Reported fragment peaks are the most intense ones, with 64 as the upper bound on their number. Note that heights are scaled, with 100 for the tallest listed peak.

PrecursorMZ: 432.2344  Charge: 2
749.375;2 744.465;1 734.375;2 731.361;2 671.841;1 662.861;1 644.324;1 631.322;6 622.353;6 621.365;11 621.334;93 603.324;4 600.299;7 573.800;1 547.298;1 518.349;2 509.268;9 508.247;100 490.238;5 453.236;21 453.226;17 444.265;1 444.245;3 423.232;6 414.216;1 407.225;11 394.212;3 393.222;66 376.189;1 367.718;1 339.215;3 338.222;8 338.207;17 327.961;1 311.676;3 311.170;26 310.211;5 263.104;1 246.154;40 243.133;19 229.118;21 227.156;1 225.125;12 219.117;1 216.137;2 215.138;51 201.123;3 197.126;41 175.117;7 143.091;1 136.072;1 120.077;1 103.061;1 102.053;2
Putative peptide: ELLDFAR
P(correct): 99%
Not ruled out: nothing close
Modifications: none
Calculated mass: 862.4549 Da
Intensity explained: 78%
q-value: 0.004
Labelled peaks:
ion	m/z
y1	175.117
y2	246.154
y3	393.222
y4	508.247
y5	621.334
y5²⁺	311.170
y6²⁺	367.718
b2	243.133
y3-NH3	376.189
y4-H2O	490.238
y5-H2O	603.324
b2-H2O	225.125
b3-H2O	338.207
b4-H2O	453.236
b5-H2O	600.299
a1	102.053
a2	215.138
precursor-H2O²⁺	423.232
internal LD-CO	201.123
internal LD	229.118
internal DF	263.104
a2 M+1	216.137
y5²⁺ M+1	311.676
b3-H2O M+1	339.215

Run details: Organism of origin: Vitis vinifera. Conditions of this sample: material: leaf apoplastic fluid; extract: apoplastic proteins, methanol/ammonium acetate precipitated, in-gel trypsin digest. The proteins had been digested by trypsin. Instrument | TripleTOF 6600.